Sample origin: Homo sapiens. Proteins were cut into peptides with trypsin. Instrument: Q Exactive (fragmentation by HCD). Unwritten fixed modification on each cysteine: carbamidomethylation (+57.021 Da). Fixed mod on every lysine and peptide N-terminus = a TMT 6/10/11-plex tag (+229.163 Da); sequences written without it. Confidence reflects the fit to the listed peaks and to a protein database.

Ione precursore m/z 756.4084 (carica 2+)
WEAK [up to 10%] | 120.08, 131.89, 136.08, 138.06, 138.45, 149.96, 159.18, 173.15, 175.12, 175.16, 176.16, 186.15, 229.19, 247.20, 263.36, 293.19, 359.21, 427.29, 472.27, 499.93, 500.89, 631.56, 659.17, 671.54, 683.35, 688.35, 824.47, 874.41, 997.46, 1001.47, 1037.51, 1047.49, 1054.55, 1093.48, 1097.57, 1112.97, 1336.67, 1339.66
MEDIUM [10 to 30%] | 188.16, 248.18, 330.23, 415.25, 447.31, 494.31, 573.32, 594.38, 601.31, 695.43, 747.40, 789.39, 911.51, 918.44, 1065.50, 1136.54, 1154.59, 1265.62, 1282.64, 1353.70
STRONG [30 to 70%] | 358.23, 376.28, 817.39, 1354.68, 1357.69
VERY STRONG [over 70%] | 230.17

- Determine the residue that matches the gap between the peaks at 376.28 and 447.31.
  Taking the difference yields 71.03, in agreement with alanine (A), residue mass 71.04.

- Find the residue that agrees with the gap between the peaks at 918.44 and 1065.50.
  For a gap of 147.06, the match is phenylalanine (F), with residue mass 147.07.

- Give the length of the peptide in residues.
  Its length is 10 residues.

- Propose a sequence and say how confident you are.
  * QGGESETFAK: almost certain

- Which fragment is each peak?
  376.28 y1 +K, 447.31 y2 +A, 594.38 y3 +F, 695.43 y4 +T, 824.47 y5 +E, 911.51 y6 +S, 1097.57 y8 +GE, 1154.59 y9 +G, 358.23 b1 +Q, 415.25 b2 +G, 472.27 b3 +G, 601.31 b4 +E, 688.35 b5 +S, 817.39 b6 +E, 918.44 b7 +T, 1065.50 b8 +F, 1136.54 b9 +A, 1047.49 b8-18, 330.23 a1, 573.32 a4, 789.39 a6, 1037.51 a8, 747.40 p-18(2+), 120.08 immonium F, 230.17 whole tag

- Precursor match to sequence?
  -0.7 ppm, based on a calculated m/z of 756.4089.

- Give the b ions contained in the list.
  b1, b2, b3, b4, b5, b6, b7, b8 and b9.

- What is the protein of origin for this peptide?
  Mothers against decapentaplegic homolog 4 (SMAD4, Q13485), residues 28 to 37.